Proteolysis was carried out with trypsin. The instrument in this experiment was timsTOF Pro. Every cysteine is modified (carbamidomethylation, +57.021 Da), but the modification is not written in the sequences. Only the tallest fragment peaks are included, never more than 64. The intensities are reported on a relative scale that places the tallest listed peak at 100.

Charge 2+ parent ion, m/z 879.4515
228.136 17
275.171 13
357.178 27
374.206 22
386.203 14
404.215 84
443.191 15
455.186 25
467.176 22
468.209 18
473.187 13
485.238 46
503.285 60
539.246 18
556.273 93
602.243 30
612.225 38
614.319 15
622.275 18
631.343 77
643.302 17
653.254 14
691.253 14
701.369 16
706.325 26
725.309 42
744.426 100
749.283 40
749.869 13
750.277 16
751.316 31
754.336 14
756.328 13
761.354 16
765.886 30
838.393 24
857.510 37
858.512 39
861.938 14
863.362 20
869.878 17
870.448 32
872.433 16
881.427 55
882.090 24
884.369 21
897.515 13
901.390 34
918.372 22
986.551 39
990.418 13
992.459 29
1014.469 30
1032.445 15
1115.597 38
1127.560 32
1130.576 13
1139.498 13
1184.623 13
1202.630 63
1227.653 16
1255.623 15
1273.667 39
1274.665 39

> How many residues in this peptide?
15 residues.

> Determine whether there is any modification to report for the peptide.
Negative.

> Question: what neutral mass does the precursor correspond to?
The value is 1756.888 Da, the product of (m/z − 1.00728) and 2.

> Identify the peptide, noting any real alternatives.
LNEQASEEILQVEQK
Chance of being right: 0.99

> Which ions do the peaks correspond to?
228.136 [b2]; 275.171 [y2]; 357.178 [b3]; 386.203 [y3-H2O]; 404.215 [y3]; 443.191 [internal-NEQA]; 468.209 [b4-NH3]; 485.238 [b4]; 503.285 [y4]; 539.246 [b5-NH3]; 556.273 [b5]; 614.319 [y5-NH3]; 631.343 [y5]; 643.302 [b6]; 701.369 [y12(2+)]; 744.426 [y6]; 754.336 [b7-H2O]; 765.886 [y13(2+)]; 857.510 [y7]; 858.512 [y7 iso1]; 870.448 [p-H2O(2+)]; 884.369 [b8-NH3]; 901.390 [b8]; 986.551 [y8]; 1014.469 [b9]; 1115.597 [y9]; 1127.560 [b10]; 1184.623 [y10-H2O]; 1202.630 [y10]; 1255.623 [b11]; 1273.667 [y11]; 1274.665 [y11 iso1]